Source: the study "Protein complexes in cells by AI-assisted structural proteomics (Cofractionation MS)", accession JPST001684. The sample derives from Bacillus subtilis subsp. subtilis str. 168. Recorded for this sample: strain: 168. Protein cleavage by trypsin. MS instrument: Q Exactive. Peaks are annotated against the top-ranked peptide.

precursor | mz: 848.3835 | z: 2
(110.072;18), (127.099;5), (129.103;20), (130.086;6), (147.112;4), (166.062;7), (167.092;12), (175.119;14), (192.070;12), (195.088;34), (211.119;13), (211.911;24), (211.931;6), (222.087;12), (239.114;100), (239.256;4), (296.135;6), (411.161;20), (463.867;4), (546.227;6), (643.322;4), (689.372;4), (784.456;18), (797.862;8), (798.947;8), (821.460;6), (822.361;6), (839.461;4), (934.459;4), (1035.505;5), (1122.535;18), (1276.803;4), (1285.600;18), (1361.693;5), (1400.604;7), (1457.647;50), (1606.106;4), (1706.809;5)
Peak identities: y1+ at 175.119 | y6+ at 689.372 | y8+ at 934.459 | y9+ at 1035.505 | y10+ at 1122.535 | y11+ at 1285.600 | y13+ at 1457.647 | y14++ at 797.862 | b2+ at 239.114 | b3+ at 296.135 | b4+ at 411.161 | a2+ at 211.119 | internal HG-CO at 167.092 | internal HG at 195.088 | imm H at 110.072
First choice: THGDYSTNMAMQLAR
Confidence in the match: 0.99
Calculated mass: 1694.7505 Da
Share of listed intensity explained: 65%
From protein: Arginine--tRNA ligase (argS, P46906)
Protein positions: 42-56
Organism: Bacillus subtilis
Measured neutral mass: 1694.752 Da